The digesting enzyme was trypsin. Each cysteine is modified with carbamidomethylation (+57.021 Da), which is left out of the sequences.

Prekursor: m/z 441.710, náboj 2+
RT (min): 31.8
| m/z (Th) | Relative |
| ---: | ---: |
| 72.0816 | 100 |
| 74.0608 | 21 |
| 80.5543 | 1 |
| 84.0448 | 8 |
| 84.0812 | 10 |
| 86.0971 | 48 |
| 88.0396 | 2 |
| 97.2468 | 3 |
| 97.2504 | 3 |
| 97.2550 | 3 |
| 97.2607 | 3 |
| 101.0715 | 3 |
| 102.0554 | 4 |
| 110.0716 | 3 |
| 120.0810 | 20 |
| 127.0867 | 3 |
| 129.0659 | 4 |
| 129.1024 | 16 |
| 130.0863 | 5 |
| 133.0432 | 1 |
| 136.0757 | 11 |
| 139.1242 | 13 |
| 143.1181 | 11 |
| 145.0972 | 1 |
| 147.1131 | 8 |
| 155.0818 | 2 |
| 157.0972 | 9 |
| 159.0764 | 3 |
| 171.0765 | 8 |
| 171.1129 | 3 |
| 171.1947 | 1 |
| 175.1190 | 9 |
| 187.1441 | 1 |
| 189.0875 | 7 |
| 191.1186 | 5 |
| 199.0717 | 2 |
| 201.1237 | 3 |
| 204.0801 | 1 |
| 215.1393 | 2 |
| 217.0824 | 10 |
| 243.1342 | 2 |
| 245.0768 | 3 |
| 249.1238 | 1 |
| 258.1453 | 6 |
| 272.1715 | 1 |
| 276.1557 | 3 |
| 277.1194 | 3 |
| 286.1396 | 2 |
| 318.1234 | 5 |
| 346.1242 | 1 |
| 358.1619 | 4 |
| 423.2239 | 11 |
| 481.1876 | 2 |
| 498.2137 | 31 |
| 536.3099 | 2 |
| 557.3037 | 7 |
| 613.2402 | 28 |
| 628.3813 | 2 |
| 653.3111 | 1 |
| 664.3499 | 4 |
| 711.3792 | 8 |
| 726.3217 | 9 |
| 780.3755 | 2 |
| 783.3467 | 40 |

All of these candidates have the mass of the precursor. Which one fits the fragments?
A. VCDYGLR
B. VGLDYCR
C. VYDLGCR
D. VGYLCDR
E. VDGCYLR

B: VGLDYCR.

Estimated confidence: 99%
Explained peaks: 72.08 immonium V, 86.10 immonium L/I, 88.04 immonium D, 129.10 a2, 133.04 immonium C(cam), 136.08 immonium Y, 143.12 int(GL-CO), 157.10 b2, 171.11 int(GL), 175.12 y1, 286.14 int(GLD), 318.12 y2-NH3, 481.19 y3-NH3, 498.21 y3, 613.24 y4, 726.32 y5, 783.35 y6